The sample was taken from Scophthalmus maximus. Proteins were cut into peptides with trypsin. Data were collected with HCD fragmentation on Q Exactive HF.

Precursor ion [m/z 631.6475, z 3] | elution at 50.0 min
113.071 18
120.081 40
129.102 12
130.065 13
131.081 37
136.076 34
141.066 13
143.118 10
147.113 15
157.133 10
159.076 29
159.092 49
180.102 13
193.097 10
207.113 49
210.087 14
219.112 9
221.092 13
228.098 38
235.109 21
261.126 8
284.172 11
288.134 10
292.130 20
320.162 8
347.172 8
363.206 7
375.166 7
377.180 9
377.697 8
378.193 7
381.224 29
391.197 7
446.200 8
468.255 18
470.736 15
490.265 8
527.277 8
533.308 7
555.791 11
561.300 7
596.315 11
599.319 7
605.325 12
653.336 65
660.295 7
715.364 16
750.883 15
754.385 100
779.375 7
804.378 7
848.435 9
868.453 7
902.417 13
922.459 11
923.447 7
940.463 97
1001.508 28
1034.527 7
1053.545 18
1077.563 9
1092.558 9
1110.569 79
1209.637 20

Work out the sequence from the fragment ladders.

A precursor at m/z 631.6475 with charge 3+ means a neutral mass of 1891.921 Da.

y series, C-terminal residue first, counted from water plus a proton (19.018):
y1 147.113: +128.095 = K
y2 284.172: +137.059 = H
y3 381.224: +97.052 = P
y4 468.255: +87.031 = S
y5 596.315: +128.060 = Q
y6 653.336: +57.021 = G
y7 754.385: +101.049 = T
y8 940.463: +186.078 = W
y9 1053.545: +113.082 = L/I
y10 1110.569: +57.024 = G
y11 1209.637: +99.068 = V
What remains between the final y ion and the whole peptide (MH+)? 683.29 = a gap of unknown composition

What the steps support is {683.29}VGLWTGQSPHK; they leave the rest open. L stands for leucine or isoleucine, which have the same mass.

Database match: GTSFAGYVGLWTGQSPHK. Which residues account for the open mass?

GTSFAGY weighs 683.291, for the gap of 683.29.
Total: 1891.922 Da calculated, 1891.921 Da from the precursor.

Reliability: 0.99
Peak labels: y1 (147.113), y2 (284.172), y3 (381.224), y4 (468.255), y5 (596.315), y6 (653.336), y7 (754.385), y7++ (377.697), y8 (940.463), y8++ (470.736), y9 (1053.545), y9++ (527.277), y10 (1110.569), y10++ (555.791), y11 (1209.637), y11++ (605.325), y13++ (715.364), y14++ (750.883), b2 (159.076), y1-H2O (129.102), y8-H2O (922.459), y10-H2O (1092.558), b2-H2O (141.066), b3-H2O (228.098), b4-H2O (375.166), b5-H2O (446.200), a2 (131.081), internal GY-CO (193.097), internal SF-CO (207.113), internal FA (219.112), internal GY (221.092), internal SF (235.109), internal WT (288.134), internal AGY (292.130), internal GYV (320.162), internal GYVG (377.180), internal AGYV (391.197), F immonium (120.081), Y immonium (136.076), W immonium (159.092)